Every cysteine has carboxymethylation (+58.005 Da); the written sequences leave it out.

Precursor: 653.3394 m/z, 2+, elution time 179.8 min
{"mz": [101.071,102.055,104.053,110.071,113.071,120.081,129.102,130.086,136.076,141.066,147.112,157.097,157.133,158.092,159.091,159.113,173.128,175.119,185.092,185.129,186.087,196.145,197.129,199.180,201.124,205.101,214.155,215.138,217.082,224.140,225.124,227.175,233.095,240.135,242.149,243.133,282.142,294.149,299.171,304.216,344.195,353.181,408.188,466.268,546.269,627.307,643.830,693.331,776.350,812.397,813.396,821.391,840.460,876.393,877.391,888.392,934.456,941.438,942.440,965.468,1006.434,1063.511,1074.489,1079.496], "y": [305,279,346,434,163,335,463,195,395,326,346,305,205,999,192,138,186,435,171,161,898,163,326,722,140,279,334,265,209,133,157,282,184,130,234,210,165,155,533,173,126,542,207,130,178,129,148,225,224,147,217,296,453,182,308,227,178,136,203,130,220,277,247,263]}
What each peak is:
147.112 → y1
965.468 → y8
1079.496 → y9
227.175 → b2
129.102 → y1-H2O
130.086 → y1-NH3
813.396 → b7-H2O
199.180 → a2
101.071 → Q immonium
Proposed sequence: ILNCDTITQVK - very likely, 90%
Elemental formula: C55H96N14O20S | Calculated monoisotopic mass: 1304.6646 Da | Error: -0.3 ppm | Bond coverage: 3 of 10 | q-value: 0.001 | Stretches of unproven order: C4-V10

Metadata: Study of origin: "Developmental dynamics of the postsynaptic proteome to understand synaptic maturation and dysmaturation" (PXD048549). The study covers Callithrix jacchus and Mus musculus. Sample details: health: normal; time: adult; extract: postsynaptic density fraction. The sample was digested using trypsin. Measured on Q Exactive HF-X (HCD).